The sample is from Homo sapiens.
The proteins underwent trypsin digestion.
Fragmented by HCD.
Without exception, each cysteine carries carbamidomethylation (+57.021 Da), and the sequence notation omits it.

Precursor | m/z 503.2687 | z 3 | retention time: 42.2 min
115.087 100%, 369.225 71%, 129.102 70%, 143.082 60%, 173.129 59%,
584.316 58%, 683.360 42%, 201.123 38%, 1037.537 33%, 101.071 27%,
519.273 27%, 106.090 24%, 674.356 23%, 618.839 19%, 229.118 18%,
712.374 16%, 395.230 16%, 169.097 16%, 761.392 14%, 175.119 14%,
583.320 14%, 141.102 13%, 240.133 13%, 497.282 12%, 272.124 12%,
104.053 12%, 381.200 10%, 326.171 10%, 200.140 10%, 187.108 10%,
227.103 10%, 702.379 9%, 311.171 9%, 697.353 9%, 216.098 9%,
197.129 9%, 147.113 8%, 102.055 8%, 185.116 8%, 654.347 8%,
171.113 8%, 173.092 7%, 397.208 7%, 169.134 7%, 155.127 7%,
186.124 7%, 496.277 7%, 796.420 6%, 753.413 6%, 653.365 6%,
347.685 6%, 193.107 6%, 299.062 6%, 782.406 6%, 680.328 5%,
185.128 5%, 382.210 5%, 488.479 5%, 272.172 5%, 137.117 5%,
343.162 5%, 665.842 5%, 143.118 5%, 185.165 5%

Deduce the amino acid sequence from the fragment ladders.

For precursor m/z 503.2687 and charge 3+: neutral mass 1506.784 Da.

Take water plus a proton (19.018) as the start and read the y series from the C-terminus:
y1 175.119: +156.101 = R
y2 272.172: +97.053 = P
y3 369.225: +97.053 = P
y4 497.282: +128.057 = Q
y5 584.316: +87.034 = S
y6 712.374: +128.058 = Q
y? 1037.537: +325.163 = a stretch of undetermined residues
MH+ minus the last y ion: 470.25 = a stretch of undetermined residues

We read the b series from the N-terminus, starting from a proton (1.007):
b? 143.082: +142.075 = a gap consistent with A + A
b? 272.124: +129.042 = E
b? 343.162: +71.038 = A
b? 697.353: +354.191 = a stretch of undetermined residues
b? 796.420: +99.067 = V

Between the cleavages of b 343.162 and y 1037.537, by the precursor mass: 128.10 = K
Between the cleavages of b 697.353 and y 1037.537, by the precursor mass: 226.09 = a gap (could be E + P, in either order)

From these steps alone: [gap 142.075]EAK[gap 226.09]VQSQPPR.

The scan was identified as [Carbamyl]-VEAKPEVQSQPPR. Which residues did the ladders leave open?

- [Carbamyl]-V: calculated 142.074, observed 142.075
- PE: calculated 226.095, observed 226.09
Total: 1506.779 Da calculated, 1506.784 Da from the precursor.

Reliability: very strong, 99%
Interpreted peaks: imm(Q) = 101.071, imm(E) = 102.055, a1 = 115.087, b1 = 143.082, y1 = 175.119, y3++ = 185.116, int AK = 200.140, int EV-CO = 201.123, int QS = 216.098, int PE = 227.103, int EV = 229.118, b2 = 272.124, y2 = 272.172, int PEV = 326.171, b3 = 343.162, y6-H2O++ = 347.685, y3 = 369.225, y4 = 497.282, y9++ = 519.273, y10++ = 583.320, y5 = 584.316, y11++ = 618.839, y12-H2O++ = 674.356, b6-NH3 = 680.328, y12++ = 683.360, b6 = 697.353, y6 = 712.374, b7 = 796.420, y9 = 1037.537